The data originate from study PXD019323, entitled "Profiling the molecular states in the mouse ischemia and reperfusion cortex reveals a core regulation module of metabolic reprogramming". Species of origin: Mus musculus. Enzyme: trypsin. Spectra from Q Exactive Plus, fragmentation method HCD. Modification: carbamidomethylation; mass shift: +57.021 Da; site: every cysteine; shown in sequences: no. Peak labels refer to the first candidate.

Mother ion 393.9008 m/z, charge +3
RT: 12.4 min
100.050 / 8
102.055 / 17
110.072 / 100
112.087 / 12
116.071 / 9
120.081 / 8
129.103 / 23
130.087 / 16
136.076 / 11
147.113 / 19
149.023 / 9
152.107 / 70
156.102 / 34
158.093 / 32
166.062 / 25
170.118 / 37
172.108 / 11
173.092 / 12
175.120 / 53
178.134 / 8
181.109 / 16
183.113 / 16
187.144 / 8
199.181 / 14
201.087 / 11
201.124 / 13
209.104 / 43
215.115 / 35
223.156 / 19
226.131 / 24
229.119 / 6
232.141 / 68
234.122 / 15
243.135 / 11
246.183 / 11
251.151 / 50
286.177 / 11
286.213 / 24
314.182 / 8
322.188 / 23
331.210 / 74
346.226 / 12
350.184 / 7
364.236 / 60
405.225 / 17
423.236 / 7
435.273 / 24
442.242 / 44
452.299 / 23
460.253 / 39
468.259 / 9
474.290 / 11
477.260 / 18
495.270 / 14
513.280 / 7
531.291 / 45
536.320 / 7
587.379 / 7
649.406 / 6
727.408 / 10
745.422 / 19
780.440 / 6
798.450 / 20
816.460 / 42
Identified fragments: 175.120 [y1 +R], 232.141 [y2 +G], 331.210 [y3 +V], 460.253 [y4 +E], 531.291 [y5 +A], 745.422 [y6 +K[hydroxyisobutyryl]], 816.460 [y7 +A], 477.260 [y8^2+ +H], 364.236 [b3 +LLH], 435.273 [b4 +A], 649.406 [b5 +K[hydroxyisobutyryl]], 158.093 [y1-NH3], 215.115 [y2-NH3], 314.182 [y3-NH3], 442.242 [y4-H2O], 513.280 [y5-H2O], 727.408 [y6-H2O], 798.450 [y7-H2O], 468.259 [y8-H2O^2+], 346.226 [b3-H2O], 199.181 [a2], 173.092 [int AE-CO], 181.109 [int HA-CO], 201.087 [int AE], 201.124 [int EV-CO], 209.104 [int HA], 223.156 [int LH-CO], 229.119 [int EV], 251.151 [int LH], 286.177 [int AK[hydroxyisobutyryl]], 322.188 [int LHA], 423.236 [int HAK[hydroxyisobutyryl]], 536.320 [int LHAK[hydroxyisobutyryl]], 102.055 [imm. E], 110.072 [imm. H], 112.087 [imm. R-NH3]
Call: LLHAK[hydroxyisobutyryl]AEVGR - very likely
Mods: hydroxyisobutyrylation on K5
Chemical formula: C52H90N16O15
Monoisotopic mass: 1178.6772 Da
Intensity explained: 67%
Neutral mass: 1178.681 Da
Stretches of unproven order: none